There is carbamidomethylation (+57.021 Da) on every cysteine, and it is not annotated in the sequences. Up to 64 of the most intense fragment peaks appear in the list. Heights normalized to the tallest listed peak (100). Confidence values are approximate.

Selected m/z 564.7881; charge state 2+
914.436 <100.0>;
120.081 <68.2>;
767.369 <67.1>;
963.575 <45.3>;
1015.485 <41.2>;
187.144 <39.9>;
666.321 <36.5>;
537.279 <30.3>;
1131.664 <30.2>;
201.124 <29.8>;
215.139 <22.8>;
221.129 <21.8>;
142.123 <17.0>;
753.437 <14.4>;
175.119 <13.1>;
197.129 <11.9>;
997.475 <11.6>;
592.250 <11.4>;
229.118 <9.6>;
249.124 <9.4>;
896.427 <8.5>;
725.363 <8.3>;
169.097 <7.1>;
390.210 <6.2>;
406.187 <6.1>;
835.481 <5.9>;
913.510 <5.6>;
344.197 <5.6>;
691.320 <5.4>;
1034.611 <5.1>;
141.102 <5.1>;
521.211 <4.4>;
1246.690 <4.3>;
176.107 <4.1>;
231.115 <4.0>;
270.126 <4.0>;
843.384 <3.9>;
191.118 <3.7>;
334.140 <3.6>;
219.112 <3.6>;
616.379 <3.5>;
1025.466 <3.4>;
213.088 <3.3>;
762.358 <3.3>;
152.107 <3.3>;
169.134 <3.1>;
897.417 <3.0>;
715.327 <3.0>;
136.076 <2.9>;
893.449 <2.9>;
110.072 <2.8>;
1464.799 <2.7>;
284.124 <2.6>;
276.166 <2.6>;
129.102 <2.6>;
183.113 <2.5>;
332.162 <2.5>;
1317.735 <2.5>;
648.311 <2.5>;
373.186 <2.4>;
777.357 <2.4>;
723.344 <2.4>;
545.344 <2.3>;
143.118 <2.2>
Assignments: 175.12 -> y_1 +R | 276.17 -> y_2 +T | 390.21 -> y_3 +N | 537.28 -> y_4 +F | 666.32 -> y_5 +E | 767.37 -> y_6 +T | 914.44 -> y_7 +F | 1015.49 -> y_8 +T | 215.14 -> b_2 +IT | 373.19 -> y_3-NH3 | 648.31 -> y_5-H2O | 896.43 -> y_7-H2O | 897.42 -> y_7-NH3 | 997.48 -> y_8-H2O | 197.13 -> b_2-H2O | 344.20 -> b_3-H2O | 187.14 -> a_2 | 221.13 -> int(TF-CO) | 231.12 -> int(TF-H2O) | 249.12 -> int(TF) | 120.08 -> imm(F)
Putative peptide: ITFTEFNTR
Reliability: confident
Calculated monoisotopic mass: 1127.5611 Da | Cleavages seen: 8 of 8 | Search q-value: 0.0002 | Protein: P25-alpha (Tb04.2H8.1370, D6XFL0) | Protein's organism: Trypanosoma brucei

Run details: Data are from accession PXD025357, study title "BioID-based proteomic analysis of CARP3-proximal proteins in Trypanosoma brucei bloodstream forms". Organism of origin: Trypanosoma brucei. Experimental condition: material: cells; time: bloodstream form. The enzyme used for digestion was trypsin. Measurements were performed with Q Exactive as the instrument. Processing: isotope clusters collapsed and converted to charge 1; other peaks left as measured.